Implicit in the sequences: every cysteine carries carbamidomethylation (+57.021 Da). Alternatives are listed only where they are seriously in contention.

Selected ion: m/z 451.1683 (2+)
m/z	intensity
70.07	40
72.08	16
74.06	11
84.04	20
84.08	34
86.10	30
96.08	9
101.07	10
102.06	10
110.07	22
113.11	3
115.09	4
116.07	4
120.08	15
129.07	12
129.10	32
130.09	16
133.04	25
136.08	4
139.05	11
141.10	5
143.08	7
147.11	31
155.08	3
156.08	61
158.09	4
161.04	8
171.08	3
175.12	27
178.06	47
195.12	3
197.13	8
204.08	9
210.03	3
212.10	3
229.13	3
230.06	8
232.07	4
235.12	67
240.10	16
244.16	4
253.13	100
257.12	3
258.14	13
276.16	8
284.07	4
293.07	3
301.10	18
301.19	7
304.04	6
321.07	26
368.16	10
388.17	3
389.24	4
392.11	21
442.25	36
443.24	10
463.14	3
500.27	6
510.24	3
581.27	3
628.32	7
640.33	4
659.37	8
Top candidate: CCAAADPH (confidence 98%)
Elemental formula: C34H52N12O13S2 | Intensity explained: 40% | Backbone bonds with an ion: 6 of 7 | Protein's organism: Homo sapiens | Order not shown by the fragments: none
Annotated peaks: 70.07 is immonium P, 110.07 is immonium H, 133.04 is a1, 156.08 is y1, 235.12 is y2-H2O, 253.13 is y2, 293.07 is a2, 321.07 is b2, 368.16 is y3, 392.11 is b3, 463.14 is b4, 510.24 is y5, 581.27 is y6

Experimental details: The material is from Homo sapiens. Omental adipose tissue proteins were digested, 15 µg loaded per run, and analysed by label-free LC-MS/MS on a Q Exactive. Experimental condition: material: omental adipose tissue; method: label-free, Q Exactive. The method of fragmentation was HCD.